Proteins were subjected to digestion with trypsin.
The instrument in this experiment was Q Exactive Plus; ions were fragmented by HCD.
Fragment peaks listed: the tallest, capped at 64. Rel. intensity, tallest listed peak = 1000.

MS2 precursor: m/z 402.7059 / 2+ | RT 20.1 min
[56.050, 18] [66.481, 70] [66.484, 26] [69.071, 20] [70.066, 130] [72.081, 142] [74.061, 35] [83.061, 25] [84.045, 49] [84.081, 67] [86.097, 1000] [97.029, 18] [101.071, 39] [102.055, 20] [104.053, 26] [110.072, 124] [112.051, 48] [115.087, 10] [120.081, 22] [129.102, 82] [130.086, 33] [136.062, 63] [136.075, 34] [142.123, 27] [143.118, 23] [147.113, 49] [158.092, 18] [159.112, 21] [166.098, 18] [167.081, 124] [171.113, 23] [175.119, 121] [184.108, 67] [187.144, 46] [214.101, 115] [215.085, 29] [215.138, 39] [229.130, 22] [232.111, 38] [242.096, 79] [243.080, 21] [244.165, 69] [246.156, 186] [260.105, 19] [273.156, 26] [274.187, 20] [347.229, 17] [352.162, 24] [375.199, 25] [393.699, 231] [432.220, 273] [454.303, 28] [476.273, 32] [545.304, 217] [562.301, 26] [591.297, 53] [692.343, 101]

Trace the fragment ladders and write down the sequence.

The precursor at m/z 402.7059 with charge 2+ has a neutral mass of 803.397 Da.

y series | from C-terminus | start H2O + H+ (19.018):
y1 175.119: +156.101 = R
y2 246.156: +71.037 = A
y3 375.199: +129.043 = E
y4 432.220: +57.021 = G
y5 545.304: +113.084 = L/I
Subtracting the last y ion from MH+: 259.10 = a mass that would fit C(+57.02) + V, or M + Q

That gives (259.10 Da)LGEAR; these steps do not settle the rest. Leu and Ile weigh the same, so both are written L.

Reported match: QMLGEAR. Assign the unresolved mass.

QM weighs 259.099, for the gap of 259.10.
Calculated mass 803.396 Da; observed 803.397 Da.

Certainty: 99%
Labelled peaks: 84.05 is Imm-E-H2O, 86.10 is Imm-L/I, 101.07 is a1, 102.06 is Imm-E, 104.05 is Imm-M, 143.12 is internal LG-CO, 158.09 is y1-NH3, 171.11 is internal LG, 175.12 is y1, 229.13 is y2-NH3, 232.11 is a2, 242.10 is b2-H2O, 243.08 is b2-NH3, 246.16 is y2, 260.11 is b2, 273.16 is y5 2+, 375.20 is y3, 393.70 is parent-H2O 2+, 432.22 is y4, 545.30 is y5